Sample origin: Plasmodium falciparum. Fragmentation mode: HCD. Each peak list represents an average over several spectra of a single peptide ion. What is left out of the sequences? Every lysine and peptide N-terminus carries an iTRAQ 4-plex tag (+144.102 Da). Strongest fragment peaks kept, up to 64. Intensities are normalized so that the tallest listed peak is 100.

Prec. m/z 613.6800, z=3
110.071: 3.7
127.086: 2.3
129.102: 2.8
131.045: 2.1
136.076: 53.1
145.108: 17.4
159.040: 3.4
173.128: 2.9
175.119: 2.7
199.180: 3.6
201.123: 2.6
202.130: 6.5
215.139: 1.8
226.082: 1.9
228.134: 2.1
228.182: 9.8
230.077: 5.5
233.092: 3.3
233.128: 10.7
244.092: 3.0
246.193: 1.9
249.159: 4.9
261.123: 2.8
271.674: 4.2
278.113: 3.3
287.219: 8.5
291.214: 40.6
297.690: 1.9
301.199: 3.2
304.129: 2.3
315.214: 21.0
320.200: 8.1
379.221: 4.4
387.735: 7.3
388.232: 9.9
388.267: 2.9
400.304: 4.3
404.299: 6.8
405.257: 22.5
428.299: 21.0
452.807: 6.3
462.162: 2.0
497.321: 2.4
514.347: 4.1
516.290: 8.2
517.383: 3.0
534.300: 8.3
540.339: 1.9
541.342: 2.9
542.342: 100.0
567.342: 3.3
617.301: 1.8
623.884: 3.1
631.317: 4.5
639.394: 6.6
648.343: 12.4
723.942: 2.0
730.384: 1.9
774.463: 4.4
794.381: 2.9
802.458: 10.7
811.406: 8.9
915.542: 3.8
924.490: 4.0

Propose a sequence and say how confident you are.
GIINPYLLYNENK
Assignment confidence: 0.99

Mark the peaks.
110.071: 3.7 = ?
127.086: 2.3 = ?
129.102: 2.8 = ?
131.045: 2.1 = ?
136.076: 53.1 = immonium Y
145.108: 17.4 = tag ion
159.040: 3.4 = ?
173.128: 2.9 = ?
175.119: 2.7 = ?
199.180: 3.6 = ?
201.123: 2.6 = ?
202.130: 6.5 = b1
215.139: 1.8 = ?
226.082: 1.9 = NE-18 internal
228.134: 2.1 = IN internal
228.182: 9.8 = ?
230.077: 5.5 = ?
233.092: 3.3 = ?
233.128: 10.7 = PY-28 internal
244.092: 3.0 = NE internal
246.193: 1.9 = ?
249.159: 4.9 = ?
261.123: 2.8 = PY internal
271.674: 4.2 = ?
278.113: 3.3 = YN internal
287.219: 8.5 = a2
291.214: 40.6 = y1
297.690: 1.9 = ?
301.199: 3.2 = ?
304.129: 2.3 = ?
315.214: 21.0 = b2
320.200: 8.1 = ?
379.221: 4.4 = ?
387.735: 7.3 = ?
388.232: 9.9 = y2-17
388.267: 2.9 = ?
400.304: 4.3 = a3
404.299: 6.8 = ?
405.257: 22.5 = y2
428.299: 21.0 = b3
452.807: 6.3 = ?
462.162: 2.0 = ?
497.321: 2.4 = ?
514.347: 4.1 = a4
516.290: 8.2 = y3-18
517.383: 3.0 = ?
534.300: 8.3 = y3
540.339: 1.9 = ?
541.342: 2.9 = ?
542.342: 100.0 = b4
567.342: 3.3 = ?
617.301: 1.8 = ?
623.884: 3.1 = ?
631.317: 4.5 = y4-17
639.394: 6.6 = b5
648.343: 12.4 = y4
723.942: 2.0 = ?
730.384: 1.9 = ?
774.463: 4.4 = a6
794.381: 2.9 = y5-17
802.458: 10.7 = b6
811.406: 8.9 = y5
915.542: 3.8 = b7
924.490: 4.0 = y6

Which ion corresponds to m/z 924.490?
At m/z 924.490: y6, corresponding to the last 6 residues (LYNENK), charge 1+.